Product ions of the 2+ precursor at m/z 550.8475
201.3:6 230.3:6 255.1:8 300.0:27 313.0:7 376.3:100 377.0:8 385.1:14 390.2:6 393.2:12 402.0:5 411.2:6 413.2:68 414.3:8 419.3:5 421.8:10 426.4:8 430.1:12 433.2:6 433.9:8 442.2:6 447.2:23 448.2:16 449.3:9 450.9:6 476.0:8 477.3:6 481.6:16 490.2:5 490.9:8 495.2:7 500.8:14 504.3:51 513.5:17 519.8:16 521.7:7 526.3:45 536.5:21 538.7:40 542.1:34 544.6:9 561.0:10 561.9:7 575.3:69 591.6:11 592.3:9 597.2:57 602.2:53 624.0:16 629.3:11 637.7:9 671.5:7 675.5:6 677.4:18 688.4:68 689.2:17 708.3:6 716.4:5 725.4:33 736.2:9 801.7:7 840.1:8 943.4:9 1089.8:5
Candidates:
1) DLAIIAQK[TMT6plex] [98%]
Elemental formula: C47[13C]4H90N11[15N]O14 | Precursor mass error: +0.0 ppm | Matched intensity: 52% | Bonds covered: 5 of 7 | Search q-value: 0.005 | Protein match: Arsenite methyltransferase (As3mt, Q91WU5) | Protein positions: 216-223 | Precursor neutral mass: 1099.680 Da | Residues the ladder does not order: D1-A3
Fragment assignments:
201.3 6 ?
230.3 6 ?
255.1 8 ?
300.0 27 b3+
313.0 7 ?
376.3 100 y1+
377.0 8 ?
385.1 14 ?
390.2 6 ?
393.2 12 ?
402.0 5 ?
411.2 6 ?
413.2 68 b4+
414.3 8 b4+ iso1
419.3 5 ?
421.8 10 ?
426.4 8 ?
430.1 12 ?
433.2 6 ?
433.9 8 ?
442.2 6 ?
447.2 23 ?
448.2 16 ?
449.3 9 ?
450.9 6 ?
476.0 8 ?
477.3 6 ?
481.6 16 ?
490.2 5 ?
490.9 8 ?
495.2 7 ?
500.8 14 ?
504.3 51 y2+
513.5 17 ?
519.8 16 ?
521.7 7 ?
526.3 45 b5+
536.5 21 ?
538.7 40 ?
542.1 34 precursor-H2O++
544.6 9 ?
561.0 10 ?
561.9 7 ?
575.3 69 y3+
591.6 11 ?
592.3 9 ?
597.2 57 b6+
602.2 53 ?
624.0 16 ?
629.3 11 ?
637.7 9 ?
671.5 7 y4-NH3+
675.5 6 ?
677.4 18 ?
688.4 68 y4+
689.2 17 y4+ iso1
708.3 6 b7-NH3+
716.4 5 ?
725.4 33 b7+
736.2 9 ?
801.7 7 ?
840.1 8 ?
943.4 9 ?
1089.8 5 ?

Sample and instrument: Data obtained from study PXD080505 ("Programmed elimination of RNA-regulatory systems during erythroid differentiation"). Organisms in this study: Homo sapiens and Mus musculus. The proteins had been digested by trypsin. How were the ions fragmented? By CID. The fragment scans are low resolution (about ±0.5 m/z).